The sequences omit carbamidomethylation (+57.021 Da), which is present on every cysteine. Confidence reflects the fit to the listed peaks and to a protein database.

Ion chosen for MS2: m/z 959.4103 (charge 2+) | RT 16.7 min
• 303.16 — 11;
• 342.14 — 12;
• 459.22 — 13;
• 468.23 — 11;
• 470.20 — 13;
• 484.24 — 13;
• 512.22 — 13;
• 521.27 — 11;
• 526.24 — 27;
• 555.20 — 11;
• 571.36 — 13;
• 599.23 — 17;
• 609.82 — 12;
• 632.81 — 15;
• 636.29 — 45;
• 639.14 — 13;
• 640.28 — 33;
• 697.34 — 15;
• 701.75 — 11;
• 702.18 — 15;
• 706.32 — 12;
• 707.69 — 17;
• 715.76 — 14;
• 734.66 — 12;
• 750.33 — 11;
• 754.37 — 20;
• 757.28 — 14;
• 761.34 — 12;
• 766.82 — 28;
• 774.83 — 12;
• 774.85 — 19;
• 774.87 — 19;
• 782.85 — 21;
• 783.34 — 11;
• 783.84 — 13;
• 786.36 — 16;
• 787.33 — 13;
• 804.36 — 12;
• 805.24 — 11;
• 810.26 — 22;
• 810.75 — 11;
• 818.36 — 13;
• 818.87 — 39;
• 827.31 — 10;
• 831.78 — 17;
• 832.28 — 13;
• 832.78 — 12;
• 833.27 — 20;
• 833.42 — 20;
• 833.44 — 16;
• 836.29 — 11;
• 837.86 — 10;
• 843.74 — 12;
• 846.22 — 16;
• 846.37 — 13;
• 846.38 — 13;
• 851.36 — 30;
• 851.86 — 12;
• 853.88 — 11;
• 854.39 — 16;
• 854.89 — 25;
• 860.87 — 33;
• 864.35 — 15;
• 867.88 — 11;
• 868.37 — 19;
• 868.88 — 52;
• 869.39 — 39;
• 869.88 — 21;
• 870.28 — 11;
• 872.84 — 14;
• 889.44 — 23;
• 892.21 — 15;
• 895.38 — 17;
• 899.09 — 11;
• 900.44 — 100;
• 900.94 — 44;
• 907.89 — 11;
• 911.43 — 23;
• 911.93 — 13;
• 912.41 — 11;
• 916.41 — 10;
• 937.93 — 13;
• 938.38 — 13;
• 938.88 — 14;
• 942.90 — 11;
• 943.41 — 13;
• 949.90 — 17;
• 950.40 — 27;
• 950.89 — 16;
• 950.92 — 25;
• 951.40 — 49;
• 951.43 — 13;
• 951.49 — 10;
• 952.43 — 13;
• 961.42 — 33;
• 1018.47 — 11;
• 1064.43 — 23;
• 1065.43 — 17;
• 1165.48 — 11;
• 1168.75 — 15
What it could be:
- RSYNDGNQETLNGDATY | very strong, 99%
Elemental formula: C78H116N24O33
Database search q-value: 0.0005
Neutral mass: 1916.806 Da
Marked peaks:
| m/z | ion |
|---|---|
| 868.88 | b16^2 |
| 636.29 | b5 |
| 640.28 | y6 |
| 526.24 | y5 |
| 950.40 | parent-H2O^2 |
| 1064.43 | b9 |
| 1065.43 | b9 M+1 |
| 854.39 | y8 |
| 521.27 | b4 |
| 1165.48 | b10 |

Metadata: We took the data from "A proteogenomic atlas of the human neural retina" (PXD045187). Source species: Homo sapiens. Conditions of this sample: material: neural retina; clinical group: healthy (no visual impairment). Digestion: chymotrypsin. Instrument for these spectra: timsTOF Pro 2. Expect fragment mass errors of up to 0.5 m/z.